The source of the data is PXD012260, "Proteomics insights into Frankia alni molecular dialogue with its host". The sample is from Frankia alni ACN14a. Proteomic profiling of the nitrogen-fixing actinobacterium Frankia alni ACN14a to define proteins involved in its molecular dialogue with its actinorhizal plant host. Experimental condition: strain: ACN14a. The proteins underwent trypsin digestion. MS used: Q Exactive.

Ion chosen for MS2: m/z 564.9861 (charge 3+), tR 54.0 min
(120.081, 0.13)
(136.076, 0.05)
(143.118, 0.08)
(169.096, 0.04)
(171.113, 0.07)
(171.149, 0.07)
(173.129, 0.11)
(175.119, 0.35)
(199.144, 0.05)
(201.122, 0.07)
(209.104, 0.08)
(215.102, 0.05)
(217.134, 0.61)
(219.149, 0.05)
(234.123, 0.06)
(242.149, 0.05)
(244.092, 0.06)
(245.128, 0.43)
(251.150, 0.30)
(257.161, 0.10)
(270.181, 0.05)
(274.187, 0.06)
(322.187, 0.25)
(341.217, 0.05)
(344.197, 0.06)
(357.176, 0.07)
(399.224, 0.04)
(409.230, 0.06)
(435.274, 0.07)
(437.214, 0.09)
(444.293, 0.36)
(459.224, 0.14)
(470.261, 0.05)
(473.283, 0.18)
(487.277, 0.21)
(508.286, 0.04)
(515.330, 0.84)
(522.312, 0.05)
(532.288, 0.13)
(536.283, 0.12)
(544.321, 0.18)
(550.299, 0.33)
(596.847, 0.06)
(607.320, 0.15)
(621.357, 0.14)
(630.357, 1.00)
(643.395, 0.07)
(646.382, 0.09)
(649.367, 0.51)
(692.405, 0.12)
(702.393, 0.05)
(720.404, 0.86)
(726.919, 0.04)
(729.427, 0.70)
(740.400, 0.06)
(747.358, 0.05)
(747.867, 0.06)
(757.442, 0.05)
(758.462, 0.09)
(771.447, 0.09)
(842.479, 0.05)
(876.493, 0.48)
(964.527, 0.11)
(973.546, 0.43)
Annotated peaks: 175.119 y1 | 274.187 y2 | 444.293 y4 | 515.330 y5 | 630.357 y6 | 729.427 y7 | 876.493 y8 | 973.546 y9 | 487.277 y9++ | 251.150 b2 | 322.187 b3 | 435.274 b4 | 550.299 b5 | 649.367 b6 | 720.404 b7 | 409.230 b8++ | 964.527 b9 | 257.161 y2-NH3 | 532.288 b5-H2O | 702.393 b7-H2O | 692.405 a7 | 143.118 int(VA-CO) | 169.096 int(AP) | 171.113 int(VA) | 209.104 int(HA) | 215.102 int(DV) | 217.134 int(PF-CO) | 242.149 int(AGI) | 244.092 int(DAG) | 245.128 int(PF) | 270.181 int(GIV) | 341.217 int(AGIV) | 344.197 int(PFV) | 357.176 int(DAGI) | 399.224 int(ALDV) | 437.214 int(HALD) | 459.224 int(PFVD) | 120.081 immonium F
Putative peptide: LHALDVAPFVDAGIVR (confidence 99%)
Error: +0.3 ppm; Matched intensity: 82%; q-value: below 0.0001; Protein match: Aminoglycoside phosphotransferase domain-containing protein (FRAAL4141, Q0RI88); Location: 128-143; Species: Frankia alni; Measured neutral mass: 1691.936 Da